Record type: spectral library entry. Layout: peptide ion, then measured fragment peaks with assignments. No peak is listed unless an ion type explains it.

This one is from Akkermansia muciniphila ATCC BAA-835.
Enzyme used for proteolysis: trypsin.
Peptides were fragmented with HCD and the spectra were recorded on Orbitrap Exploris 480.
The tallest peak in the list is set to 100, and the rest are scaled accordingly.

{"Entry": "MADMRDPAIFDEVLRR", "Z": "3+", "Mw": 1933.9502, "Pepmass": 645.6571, "peaks": [
  {"mz": 102.055, "intensity": 5, "label": "immonium E"},
  {"mz": 104.053, "intensity": 16, "label": "immonium M"},
  {"mz": 120.080, "intensity": 11, "label": "immonium F"},
  {"mz": 175.090, "intensity": 7, "label": "a2"},
  {"mz": 175.119, "intensity": 22, "label": "y1"},
  {"mz": 203.084, "intensity": 6, "label": "b2"},
  {"mz": 272.189, "intensity": 9, "label": "y4^2"},
  {"mz": 318.112, "intensity": 4, "label": "b3"},
  {"mz": 336.711, "intensity": 38, "label": "y5^2"},
  {"mz": 467.759, "intensity": 5, "label": "y7^2"},
  {"mz": 539.955, "intensity": 100, "label": "y13^3"},
  {"mz": 578.299, "intensity": 5, "label": "y14^3"},
  {"mz": 608.346, "intensity": 60, "label": "y10^2"},
  {"mz": 639.655, "intensity": 5, "label": "parent-18^3"},
  {"mz": 639.984, "intensity": 9, "label": "parent-17^3"},
  {"mz": 655.386, "intensity": 4, "label": "y5-17"},
  {"mz": 657.340, "intensity": 9, "label": "y11-17^2"},
  {"mz": 665.862, "intensity": 6, "label": "y11^2"},
  {"mz": 672.417, "intensity": 4, "label": "y5"},
  {"mz": 720.277, "intensity": 28, "label": "b6"},
  {"mz": 735.392, "intensity": 4, "label": "y12-17^2"},
  {"mz": 770.417, "intensity": 8, "label": "y6-17"},
  {"mz": 800.417, "intensity": 6, "label": "y13-18^2"},
  {"mz": 800.908, "intensity": 8, "label": "y13-17^2"},
  {"mz": 858.429, "intensity": 10, "label": "y14-17^2"},
  {"mz": 880.924, "intensity": 11, "label": "b15^2"},
  {"mz": 888.370, "intensity": 17, "label": "b8"},
  {"mz": 893.461, "intensity": 4, "label": "y15-18^2"},
  {"mz": 893.948, "intensity": 12, "label": "y15-17^2"},
  {"mz": 917.484, "intensity": 10, "label": "y7-17"},
  {"mz": 934.518, "intensity": 4, "label": "y7"},
  {"mz": 1001.454, "intensity": 12, "label": "b9"},
  {"mz": 1263.546, "intensity": 15, "label": "b11"}
]}
Conf.: 0.99

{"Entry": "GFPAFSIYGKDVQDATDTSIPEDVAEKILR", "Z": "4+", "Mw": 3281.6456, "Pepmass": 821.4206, "peaks": [
  {"mz": 120.081, "intensity": 17, "label": "immonium F"},
  {"mz": 136.076, "intensity": 4, "label": "immonium Y"},
  {"mz": 141.102, "intensity": 14, "label": "int(PA-28)"},
  {"mz": 169.097, "intensity": 23, "label": "int(PA)"},
  {"mz": 173.129, "intensity": 8, "label": "int(SI-28)"},
  {"mz": 175.119, "intensity": 4, "label": "y1"},
  {"mz": 177.102, "intensity": 25, "label": "a2"},
  {"mz": 186.124, "intensity": 4, "label": "int(GK)"},
  {"mz": 201.123, "intensity": 3, "label": "int(SI)"},
  {"mz": 205.097, "intensity": 5, "label": "b2"},
  {"mz": 217.081, "intensity": 3, "label": "int(TD)"},
  {"mz": 227.103, "intensity": 4, "label": "int(PE)"},
  {"mz": 302.148, "intensity": 8, "label": "b3"},
  {"mz": 316.166, "intensity": 10, "label": "int(FPA)"},
  {"mz": 342.130, "intensity": 8, "label": "int(PED)"},
  {"mz": 345.193, "intensity": 3, "label": "a4"},
  {"mz": 373.186, "intensity": 7, "label": "b4"},
  {"mz": 401.289, "intensity": 3, "label": "y3"},
  {"mz": 403.200, "intensity": 7, "label": "int(PAFS)"},
  {"mz": 414.770, "intensity": 4, "label": "y7^2"},
  {"mz": 441.195, "intensity": 3, "label": "int(PEDV)"},
  {"mz": 472.288, "intensity": 3, "label": "y8^2"},
  {"mz": 492.261, "intensity": 5, "label": "a5"},
  {"mz": 516.282, "intensity": 5, "label": "int(PAFSI)"},
  {"mz": 520.253, "intensity": 5, "label": "b5"},
  {"mz": 529.381, "intensity": 5, "label": "y4"},
  {"mz": 585.330, "intensity": 84, "label": "y10^2"},
  {"mz": 641.872, "intensity": 7, "label": "y11^2"},
  {"mz": 658.428, "intensity": 4, "label": "y5"},
  {"mz": 679.347, "intensity": 5, "label": "int(PAFSIY)"},
  {"mz": 685.385, "intensity": 3, "label": "y12^2"},
  {"mz": 685.890, "intensity": 4, "label": "y12^2 M+1"},
  {"mz": 696.844, "intensity": 3, "label": "b13-18^2"},
  {"mz": 697.341, "intensity": 4, "label": "b13-17^2"},
  {"mz": 729.464, "intensity": 13, "label": "y6"},
  {"mz": 735.912, "intensity": 6, "label": "y13^2"},
  {"mz": 736.412, "intensity": 6, "label": "y13^2 M+1"},
  {"mz": 770.399, "intensity": 5, "label": "y28^4"},
  {"mz": 770.646, "intensity": 11, "label": "y28^4 M+1"},
  {"mz": 770.897, "intensity": 9, "label": "y28^4 M+2"},
  {"mz": 793.424, "intensity": 7, "label": "y14^2"},
  {"mz": 800.749, "intensity": 3, "label": "y22^3"},
  {"mz": 828.535, "intensity": 6, "label": "y7"},
  {"mz": 843.947, "intensity": 7, "label": "y15^2"},
  {"mz": 855.114, "intensity": 4, "label": "y23^3"},
  {"mz": 879.468, "intensity": 5, "label": "y16^2"},
  {"mz": 921.801, "intensity": 3, "label": "y25^3"},
  {"mz": 936.982, "intensity": 6, "label": "y17^2"},
  {"mz": 937.484, "intensity": 9, "label": "y17^2 M+1"},
  {"mz": 943.556, "intensity": 9, "label": "y8"},
  {"mz": 970.840, "intensity": 4, "label": "y26^3"},
  {"mz": 971.168, "intensity": 8, "label": "y26^3 M+1"},
  {"mz": 1072.602, "intensity": 7, "label": "y9"},
  {"mz": 1169.653, "intensity": 100, "label": "y10"},
  {"mz": 1369.783, "intensity": 4, "label": "y12"}
]}
Conf.: 0.99

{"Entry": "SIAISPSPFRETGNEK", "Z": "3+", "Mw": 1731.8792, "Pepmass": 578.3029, "peaks": [
  {"mz": 102.055, "intensity": 5, "label": "immonium E"},
  {"mz": 120.081, "intensity": 1, "label": "immonium F"},
  {"mz": 129.102, "intensity": 15, "label": "y1-18"},
  {"mz": 130.086, "intensity": 5, "label": "y1-17"},
  {"mz": 147.113, "intensity": 11, "label": "y1"},
  {"mz": 157.097, "intensity": 6, "label": "int(SP-28)"},
  {"mz": 157.133, "intensity": 15, "label": "int(IA-28)"},
  {"mz": 173.128, "intensity": 100, "label": "a2"},
  {"mz": 185.093, "intensity": 7, "label": "int(SP)"},
  {"mz": 185.129, "intensity": 11, "label": "int(IA)"},
  {"mz": 201.123, "intensity": 44, "label": "b2"},
  {"mz": 254.152, "intensity": 2, "label": "b3-18"},
  {"mz": 258.144, "intensity": 6, "label": "y2-18"},
  {"mz": 272.125, "intensity": 3, "label": "int(SPS)"},
  {"mz": 272.160, "intensity": 28, "label": "b3"},
  {"mz": 276.155, "intensity": 6, "label": "y2"},
  {"mz": 385.244, "intensity": 1, "label": "b4"},
  {"mz": 539.269, "intensity": 10, "label": "y9^2"},
  {"mz": 574.277, "intensity": 2, "label": "y10-17^2"},
  {"mz": 582.787, "intensity": 6, "label": "y10^2"},
  {"mz": 622.803, "intensity": 8, "label": "y11-17^2"},
  {"mz": 631.312, "intensity": 47, "label": "y11^2"},
  {"mz": 666.321, "intensity": 7, "label": "y12-17^2"},
  {"mz": 674.828, "intensity": 79, "label": "y12^2"},
  {"mz": 722.364, "intensity": 2, "label": "y13-18^2"},
  {"mz": 731.369, "intensity": 19, "label": "y13^2"},
  {"mz": 766.889, "intensity": 61, "label": "y14^2"},
  {"mz": 1077.526, "intensity": 10, "label": "y9"},
  {"mz": 1164.566, "intensity": 5, "label": "y10"},
  {"mz": 1261.611, "intensity": 9, "label": "y11"},
  {"mz": 1348.650, "intensity": 5, "label": "y12"}
]}
Conf.: 0.99

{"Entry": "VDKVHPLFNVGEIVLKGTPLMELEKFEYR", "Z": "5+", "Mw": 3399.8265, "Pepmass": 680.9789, "peaks": [
  {"mz": 102.055, "intensity": 28, "label": "immonium E"},
  {"mz": 104.053, "intensity": 22, "label": "immonium M"},
  {"mz": 110.071, "intensity": 20, "label": "immonium H"},
  {"mz": 120.081, "intensity": 39, "label": "immonium F"},
  {"mz": 136.076, "intensity": 16, "label": "immonium Y"},
  {"mz": 175.119, "intensity": 15, "label": "y1"},
  {"mz": 187.108, "intensity": 16, "label": "a2"},
  {"mz": 215.103, "intensity": 20, "label": "b2"},
  {"mz": 338.183, "intensity": 28, "label": "y2"},
  {"mz": 371.700, "intensity": 14, "label": "y5^2"},
  {"mz": 395.235, "intensity": 22, "label": "b7^2"},
  {"mz": 480.256, "intensity": 19, "label": "int(DKVH)"},
  {"mz": 517.272, "intensity": 46, "label": "b9-17^2"},
  {"mz": 525.792, "intensity": 24, "label": "b9^2"},
  {"mz": 551.329, "intensity": 17, "label": "a5"},
  {"mz": 561.317, "intensity": 18, "label": "b5-18"},
  {"mz": 575.325, "intensity": 19, "label": "b10^2"},
  {"mz": 579.327, "intensity": 59, "label": "b5"},
  {"mz": 580.969, "intensity": 20, "label": "y14^3"},
  {"mz": 614.291, "intensity": 32, "label": "y4"},
  {"mz": 668.356, "intensity": 30, "label": "b12^2"},
  {"mz": 668.860, "intensity": 44, "label": "b12^2 M+1"},
  {"mz": 689.381, "intensity": 23, "label": "y17^3"},
  {"mz": 724.898, "intensity": 37, "label": "b13^2"},
  {"mz": 727.880, "intensity": 36, "label": "y11^2"},
  {"mz": 728.378, "intensity": 39, "label": "y11^2 M+1"},
  {"mz": 742.386, "intensity": 33, "label": "y5"},
  {"mz": 751.405, "intensity": 19, "label": "y19^3"},
  {"mz": 751.740, "intensity": 39, "label": "y19^3 M+1"},
  {"mz": 774.421, "intensity": 18, "label": "b14^2"},
  {"mz": 778.389, "intensity": 14, "label": "y12^2"},
  {"mz": 784.425, "intensity": 26, "label": "y20^3"},
  {"mz": 806.911, "intensity": 51, "label": "y13^2"},
  {"mz": 807.406, "intensity": 74, "label": "y13^2 M+1"},
  {"mz": 822.440, "intensity": 49, "label": "y21^3"},
  {"mz": 870.957, "intensity": 41, "label": "y14^2"},
  {"mz": 871.453, "intensity": 100, "label": "y22^3"},
  {"mz": 927.497, "intensity": 29, "label": "y15^2"},
  {"mz": 941.518, "intensity": 16, "label": "y24^3"},
  {"mz": 977.036, "intensity": 18, "label": "y16^2"},
  {"mz": 977.539, "intensity": 37, "label": "y16^2 M+1"},
  {"mz": 1113.567, "intensity": 17, "label": "y8"},
  {"mz": 1126.608, "intensity": 19, "label": "y19^2"},
  {"mz": 1244.598, "intensity": 13, "label": "y9"}
]}
Conf.: 0.90